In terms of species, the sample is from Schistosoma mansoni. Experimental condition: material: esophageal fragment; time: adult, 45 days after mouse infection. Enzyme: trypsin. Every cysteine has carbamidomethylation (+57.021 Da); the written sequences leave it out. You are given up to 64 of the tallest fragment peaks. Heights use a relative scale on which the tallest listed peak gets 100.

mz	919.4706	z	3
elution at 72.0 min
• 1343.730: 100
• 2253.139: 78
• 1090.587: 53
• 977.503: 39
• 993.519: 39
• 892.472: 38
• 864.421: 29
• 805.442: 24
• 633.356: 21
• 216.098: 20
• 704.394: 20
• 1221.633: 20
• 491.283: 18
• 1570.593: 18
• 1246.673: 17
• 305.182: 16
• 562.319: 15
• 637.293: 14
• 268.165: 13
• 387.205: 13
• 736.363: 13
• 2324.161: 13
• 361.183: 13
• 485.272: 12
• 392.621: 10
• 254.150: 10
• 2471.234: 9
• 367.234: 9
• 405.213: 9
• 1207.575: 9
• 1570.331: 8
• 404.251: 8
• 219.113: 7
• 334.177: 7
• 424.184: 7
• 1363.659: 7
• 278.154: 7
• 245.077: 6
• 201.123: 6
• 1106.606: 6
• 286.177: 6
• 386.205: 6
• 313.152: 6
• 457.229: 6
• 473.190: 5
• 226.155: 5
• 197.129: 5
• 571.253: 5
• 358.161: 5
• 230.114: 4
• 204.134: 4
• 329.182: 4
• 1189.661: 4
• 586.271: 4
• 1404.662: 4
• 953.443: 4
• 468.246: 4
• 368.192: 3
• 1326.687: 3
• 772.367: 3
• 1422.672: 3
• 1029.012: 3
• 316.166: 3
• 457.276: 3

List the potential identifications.
SQLGVTTQSYLDELDLTSTAAASVTGK
Reliability: near certain
Next best: none in contention

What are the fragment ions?
993.519 is y11+, 892.472 is y10+, 805.442 is y9+, 633.356 is y7+, 216.098 is b2+, 704.394 is y8+, 1221.633 is y13+, 491.283 is y5+, 305.182 is y3+, 562.319 is y6+, 485.272 is b5+, 404.251 is y4+, 1106.606 is y12+, 386.205 is b4+, 473.190 is internal-DELD, 358.161 is internal-LDE, 230.114 is internal-AAS, 204.134 is y2+, 329.182 is b3+, 1404.662 is b13-H2O+, 468.246 is b5-NH3+, 368.192 is b4-H2O+, 1422.672 is b13+, 457.276 is a5+

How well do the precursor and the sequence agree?
The error is +4.9 ppm, given a calculated m/z of 919.4661.